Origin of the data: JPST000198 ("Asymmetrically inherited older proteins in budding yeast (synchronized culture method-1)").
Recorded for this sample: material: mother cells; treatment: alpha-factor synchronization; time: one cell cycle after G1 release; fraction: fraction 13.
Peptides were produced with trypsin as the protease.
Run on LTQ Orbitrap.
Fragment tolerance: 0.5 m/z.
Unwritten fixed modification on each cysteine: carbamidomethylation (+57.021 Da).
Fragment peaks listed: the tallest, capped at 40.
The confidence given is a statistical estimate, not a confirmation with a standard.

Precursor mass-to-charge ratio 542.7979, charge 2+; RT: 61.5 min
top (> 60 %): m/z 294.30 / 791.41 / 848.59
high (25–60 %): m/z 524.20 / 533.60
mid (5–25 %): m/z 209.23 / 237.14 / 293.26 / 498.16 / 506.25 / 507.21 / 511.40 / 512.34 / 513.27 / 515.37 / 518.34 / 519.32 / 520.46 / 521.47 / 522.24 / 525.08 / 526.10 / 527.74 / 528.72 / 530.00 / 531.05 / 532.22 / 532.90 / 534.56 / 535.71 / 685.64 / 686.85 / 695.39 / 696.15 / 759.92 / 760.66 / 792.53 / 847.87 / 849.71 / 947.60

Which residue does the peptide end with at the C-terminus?
Residue: arginine (R).

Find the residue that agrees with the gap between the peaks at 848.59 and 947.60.
The spacing comes out at 99.01. That corresponds to valine (V), residue mass 99.07.

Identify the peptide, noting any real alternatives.
HVYYIDLR(+6)
Probability: 0.99

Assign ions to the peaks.
a2 209.23 | b2 237.14 | y2 294.30 | y4 522.24 | prec-H2O²⁺ 533.60 | y5 685.64 | b6 791.41 | b6 isotope 792.53 | y6 848.59 | y6 isotope 849.71 | y7 947.60